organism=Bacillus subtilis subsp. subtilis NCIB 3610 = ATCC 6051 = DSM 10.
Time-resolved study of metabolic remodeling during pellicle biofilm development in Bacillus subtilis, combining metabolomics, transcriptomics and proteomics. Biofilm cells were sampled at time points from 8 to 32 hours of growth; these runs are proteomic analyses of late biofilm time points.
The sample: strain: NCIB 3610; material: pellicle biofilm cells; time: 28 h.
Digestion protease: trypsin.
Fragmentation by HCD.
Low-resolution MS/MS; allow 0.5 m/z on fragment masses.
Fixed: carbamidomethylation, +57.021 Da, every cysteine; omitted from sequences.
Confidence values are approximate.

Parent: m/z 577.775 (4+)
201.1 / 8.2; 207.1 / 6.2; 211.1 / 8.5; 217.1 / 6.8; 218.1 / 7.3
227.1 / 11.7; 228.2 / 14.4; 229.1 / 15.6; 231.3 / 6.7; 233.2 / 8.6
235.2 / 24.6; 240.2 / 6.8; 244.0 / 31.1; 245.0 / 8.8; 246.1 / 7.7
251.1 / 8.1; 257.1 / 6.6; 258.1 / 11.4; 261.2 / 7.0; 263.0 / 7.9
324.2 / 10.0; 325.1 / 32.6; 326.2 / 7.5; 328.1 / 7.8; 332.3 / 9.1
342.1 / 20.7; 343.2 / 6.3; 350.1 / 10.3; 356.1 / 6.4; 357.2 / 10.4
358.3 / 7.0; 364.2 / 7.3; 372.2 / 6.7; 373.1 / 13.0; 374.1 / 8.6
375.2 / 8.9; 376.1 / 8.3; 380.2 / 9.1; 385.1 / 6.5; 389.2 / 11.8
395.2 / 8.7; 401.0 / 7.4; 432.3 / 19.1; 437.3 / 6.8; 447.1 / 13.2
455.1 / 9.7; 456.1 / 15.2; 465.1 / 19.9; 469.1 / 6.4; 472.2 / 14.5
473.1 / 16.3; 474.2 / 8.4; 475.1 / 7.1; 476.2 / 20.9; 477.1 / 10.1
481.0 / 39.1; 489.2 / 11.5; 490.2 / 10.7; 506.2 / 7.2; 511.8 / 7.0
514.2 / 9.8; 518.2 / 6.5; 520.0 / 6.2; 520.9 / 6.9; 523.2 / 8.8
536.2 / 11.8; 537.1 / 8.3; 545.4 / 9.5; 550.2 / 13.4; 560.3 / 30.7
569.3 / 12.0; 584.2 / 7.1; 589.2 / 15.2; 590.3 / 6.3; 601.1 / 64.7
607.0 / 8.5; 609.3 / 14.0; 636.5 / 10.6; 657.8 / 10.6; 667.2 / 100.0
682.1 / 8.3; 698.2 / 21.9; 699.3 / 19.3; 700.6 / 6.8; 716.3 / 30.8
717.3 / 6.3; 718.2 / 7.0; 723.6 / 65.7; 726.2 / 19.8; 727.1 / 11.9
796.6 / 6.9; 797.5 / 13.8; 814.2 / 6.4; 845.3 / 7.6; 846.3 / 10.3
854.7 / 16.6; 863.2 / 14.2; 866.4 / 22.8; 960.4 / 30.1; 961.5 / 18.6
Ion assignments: 257.1: y2-18, 342.1: b3, 389.2: y4, 455.1: b4-18, 456.1: b4-17, 473.1: b4, 476.2: y5, 481.0: y9^2+, 545.4: y10^2+, 584.2: b5-17, 589.2: y6, 590.3: y6 13C, 601.1: b5, 609.3: y11^2+, 667.2: y12^2+, 698.2: b6-18, 716.3: b6, 717.3: b6 13C, 723.6: y13^2+ or b12^2+, 726.2: y7, 727.1: y7 13C, 846.3: b7-17 or y8-17, 863.2: b7 or y8, 960.4: y9, 961.5: y9 13C
Top hit: QVNMQDFLDQEPHHLSGGQK
Match confidence: almost certain, 99%
Mods: none; Elemental formula: C98H150N30O33S; Calculated monoisotopic mass: 2307.0702 Da; Intensity explained: 42%; Cleavages seen: 12 of 19; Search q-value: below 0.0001; From protein: Energy-coupling factor transporter ATP-binding protein EcfA1 (ecfA, P40735)